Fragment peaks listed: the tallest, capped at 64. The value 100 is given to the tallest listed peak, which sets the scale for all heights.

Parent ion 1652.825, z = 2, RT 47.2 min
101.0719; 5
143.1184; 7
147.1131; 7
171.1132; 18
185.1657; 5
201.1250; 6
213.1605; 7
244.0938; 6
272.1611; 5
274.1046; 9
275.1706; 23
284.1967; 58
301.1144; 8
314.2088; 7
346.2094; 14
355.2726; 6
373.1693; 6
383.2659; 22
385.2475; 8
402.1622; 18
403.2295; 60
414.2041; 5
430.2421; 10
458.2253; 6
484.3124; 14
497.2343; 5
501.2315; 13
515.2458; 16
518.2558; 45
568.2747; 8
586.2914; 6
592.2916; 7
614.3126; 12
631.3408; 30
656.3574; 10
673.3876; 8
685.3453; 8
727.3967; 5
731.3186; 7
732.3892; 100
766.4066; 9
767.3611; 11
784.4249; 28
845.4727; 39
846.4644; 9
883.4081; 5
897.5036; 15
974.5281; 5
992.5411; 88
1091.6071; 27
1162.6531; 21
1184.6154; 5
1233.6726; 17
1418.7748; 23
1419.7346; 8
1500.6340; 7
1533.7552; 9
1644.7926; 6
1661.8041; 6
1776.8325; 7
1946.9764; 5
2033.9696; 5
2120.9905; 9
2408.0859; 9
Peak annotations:
147.1131	y1
275.1706	y3
346.2094	y4
403.2295	y5
518.2558	y6
631.3408	y7
732.3892	y8
845.4727	y9
992.5411	y10
1091.6071	y11
1162.6531	y12
1233.6726	y13
1418.7748	y15
1946.9764	y20
171.1132	b2
284.1967	b3
383.2659	b4
484.3124	b5
656.3574	b7
784.4249	b8
897.5036	b9
1184.6154	b12
201.1250	y2-NH3
501.2315	y6-NH3
614.3126	y7-NH3
974.5281	y10-H2O
766.4066	b8-H2O
143.1184	a2
355.2726	a4
185.1657	int(VI-CO)
213.1605	int(VI)
244.0938	int(DQ)
274.1046	int(TGD)
301.1144	int(GDQ)
314.2088	int(IVT)
373.1693	int(VTGD)
402.1622	int(TGDQ)
458.2253	int(DQIT)
101.0719	immonium Q
Sequence: AVIVTGDQITDASSGLDQDGQAAVFITLDGAGAK, probability 99%
Monoisotopic mass: 3303.6470 Da; Matched intensity: 81%; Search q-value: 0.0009; Protein: Protein translocase subunit SecD (secD, A0A291IHF7); Precursor neutral mass: 3303.635 Da; Order not shown by the fragments: A1-V2, G6-D7, T10-A12, G15-D19, G20-Q21, G32-A33

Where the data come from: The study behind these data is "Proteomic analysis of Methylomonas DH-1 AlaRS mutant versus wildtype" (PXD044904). This sample is of Methylomonas sp. origin. Cell lysate proteins (100 µg) in TEAB reduced with DTT, alkylated with IAA, trypsin-digested, desalted on Oasis HLB; nanoLC on PepMap C18 50 cm, 130 min gradient; Q Exactive Plus positive mode, data-dependent top 12. Protease for the digest: trypsin. The peptide ions were fragmented by HCD; the mass spectrometer was Q Exactive Plus.